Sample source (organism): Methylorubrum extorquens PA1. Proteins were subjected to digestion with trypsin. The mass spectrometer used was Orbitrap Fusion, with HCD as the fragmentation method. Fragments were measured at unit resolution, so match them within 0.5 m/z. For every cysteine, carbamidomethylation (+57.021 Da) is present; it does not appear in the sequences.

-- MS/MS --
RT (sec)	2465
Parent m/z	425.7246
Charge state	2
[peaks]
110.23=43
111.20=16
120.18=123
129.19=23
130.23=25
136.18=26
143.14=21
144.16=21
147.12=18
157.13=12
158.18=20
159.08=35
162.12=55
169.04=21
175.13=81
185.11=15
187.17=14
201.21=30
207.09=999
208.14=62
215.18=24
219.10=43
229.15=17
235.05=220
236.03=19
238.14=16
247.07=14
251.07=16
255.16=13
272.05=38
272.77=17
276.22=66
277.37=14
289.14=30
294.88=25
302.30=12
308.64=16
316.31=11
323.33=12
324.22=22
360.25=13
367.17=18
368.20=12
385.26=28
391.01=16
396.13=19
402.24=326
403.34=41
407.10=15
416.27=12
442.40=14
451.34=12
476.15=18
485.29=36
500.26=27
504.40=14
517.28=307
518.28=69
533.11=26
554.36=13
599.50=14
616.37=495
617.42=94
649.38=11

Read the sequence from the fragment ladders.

Precursor: m/z 425.7246; charge: 2+; neutral mass: 849.435 Da.

y series, read from the C-terminus, starting from water plus a proton (19.018):
y1 175.13: +156.11 = R
y2 289.14: +114.01 = N
y3 402.24: +113.10 = L/I
y4 517.28: +115.04 = D
y5 616.37: +99.09 = V
Step from the final y ion to the whole peptide (MH+): 234.07 = a gap (could be A + Y, or F + S, or H + P, or M(+15.99) + S, in either order)

That gives (234.07 Da)VDLNR; these steps do not settle the rest. Mass does not tell L from I, so L stands for either.

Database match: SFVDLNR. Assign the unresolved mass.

The gap of 234.07 is SF, calculated 234.100.
The whole peptide comes to 849.434 Da, against 849.435 measured.

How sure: 0.99
Identified fragments: {"imm. F": 120.18, "y1-NH3": 158.18, "y1": 175.13, "a2": 207.09, "b2": 235.05, "y2-NH3": 272.05, "y2": 289.14, "y3-NH3": 385.26, "y3": 402.24, "y3 M+1": 403.34, "y4-NH3": 500.26, "y4": 517.28, "y4 M+1": 518.28, "y5": 616.37, "y5 M+1": 617.42}